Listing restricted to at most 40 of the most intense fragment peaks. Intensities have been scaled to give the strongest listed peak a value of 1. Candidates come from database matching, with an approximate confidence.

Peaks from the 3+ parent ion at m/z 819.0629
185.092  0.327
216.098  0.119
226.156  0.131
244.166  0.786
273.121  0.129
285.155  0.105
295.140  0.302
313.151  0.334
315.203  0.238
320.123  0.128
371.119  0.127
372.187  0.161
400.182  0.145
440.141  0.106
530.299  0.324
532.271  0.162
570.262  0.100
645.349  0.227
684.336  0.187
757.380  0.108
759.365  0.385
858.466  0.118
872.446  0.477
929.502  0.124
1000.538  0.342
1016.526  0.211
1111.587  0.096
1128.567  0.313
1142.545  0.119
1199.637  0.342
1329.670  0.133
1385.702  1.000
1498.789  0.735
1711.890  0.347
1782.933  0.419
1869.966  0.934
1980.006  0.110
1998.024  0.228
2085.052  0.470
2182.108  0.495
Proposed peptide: (+43.01)-DDPSQSANVLGEAQKLNDSQAPK
Probability: 85%
Other possibilities: other, 15%
PTMs: carbamylation on the N-terminus; Chemical formula: C100H163N31O41; Mass error: +1.9 ppm; Intensity explained: 83%; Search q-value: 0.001; Species: Staphylococcus aureus; Neutral mass: 2454.167 Da; Order not shown by the fragments: D1-D2, N8-V9, G11-E12, A13-Q14, N17-D18, S19-Q20, P22-K23
Fragment ions:
185.092 PS internal
216.098 SQ internal
226.156 y2-H2O+
244.166 y2+
273.121 SAN internal
285.155 ANV internal
295.140 PSQ-H2O internal
313.151 PSQ internal
315.203 y3+
371.119 b3+
372.187 SANV internal
400.182 PSQS internal
440.141 b4-H2O+
530.299 y5+
759.365 y7+
872.446 y8+
1000.538 y9+
1199.637 y11+
1385.702 y13+
1498.789 y14+
1711.890 y16+
1782.933 y17+
1869.966 y18+
1980.006 y19-H2O+
1998.024 y19+
2085.052 y20+
2182.108 y21+

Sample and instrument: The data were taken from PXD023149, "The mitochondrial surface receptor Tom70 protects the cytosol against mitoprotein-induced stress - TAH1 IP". The sample is from Saccharomyces cerevisiae. Enzyme used for proteolysis: trypsin. The instrument in this experiment was Q Exactive HF. Peaks come from MaxQuant's processed lists, in which most multiply charged fragments are given as 1+.